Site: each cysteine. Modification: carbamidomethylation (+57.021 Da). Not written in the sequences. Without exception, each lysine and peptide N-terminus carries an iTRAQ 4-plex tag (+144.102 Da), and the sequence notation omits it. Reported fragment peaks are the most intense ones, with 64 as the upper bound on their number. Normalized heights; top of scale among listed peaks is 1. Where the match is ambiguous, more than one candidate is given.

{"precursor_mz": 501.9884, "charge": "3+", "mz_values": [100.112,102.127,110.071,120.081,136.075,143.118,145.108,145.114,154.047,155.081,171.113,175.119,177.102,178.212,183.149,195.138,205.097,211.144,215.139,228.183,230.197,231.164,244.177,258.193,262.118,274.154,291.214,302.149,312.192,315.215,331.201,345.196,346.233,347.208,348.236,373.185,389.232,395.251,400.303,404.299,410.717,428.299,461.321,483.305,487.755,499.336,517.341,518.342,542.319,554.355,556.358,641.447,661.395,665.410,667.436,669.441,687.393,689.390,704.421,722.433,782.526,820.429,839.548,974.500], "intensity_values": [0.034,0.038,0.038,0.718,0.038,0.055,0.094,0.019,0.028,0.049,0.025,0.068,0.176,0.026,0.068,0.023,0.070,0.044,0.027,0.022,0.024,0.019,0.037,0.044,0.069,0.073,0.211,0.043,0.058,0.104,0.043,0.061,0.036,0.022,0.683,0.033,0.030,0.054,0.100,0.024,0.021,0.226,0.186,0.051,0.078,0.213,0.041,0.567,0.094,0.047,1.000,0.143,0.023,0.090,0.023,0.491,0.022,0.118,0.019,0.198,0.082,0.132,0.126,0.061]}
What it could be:
1) VALAGLLGFGLGK 0.99
Modified residues: only the fixed ones | Monoisotopic mass: 1502.9428 Da | Explained intensity: 76% | Cleavages seen: 12 of 12 | Protein's organism: Mus musculus | Precursor neutral mass: 1502.943 Da | Residues the ladder does not order: none
Matched peaks: 291.21 (y1), 348.24 (y2), 461.32 (y3), 231.16 (y3 2+), 518.34 (y4), 665.41 (y5), 722.43 (y6), 244.18 (b1), 315.22 (b2), 428.30 (b3), 499.34 (b4), 556.36 (b5), 669.44 (b6), 782.53 (b7), 839.55 (b8), 400.30 (a3), 641.45 (a6), 143.12 (GL-CO internal), 171.11 (GL internal), 177.10 (GF-CO internal), 205.10 (GF internal), 262.12 (GFG internal), 120.08 (immonium F), 145.11 (intact tag)

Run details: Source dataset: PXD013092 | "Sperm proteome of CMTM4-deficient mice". Species of origin: Mus musculus. The sample: material: sperm; itraq mix: Cmtm4 knockout and wild type. The protein sample was treated with trypsin for digestion. Spectra were acquired on Q Exactive.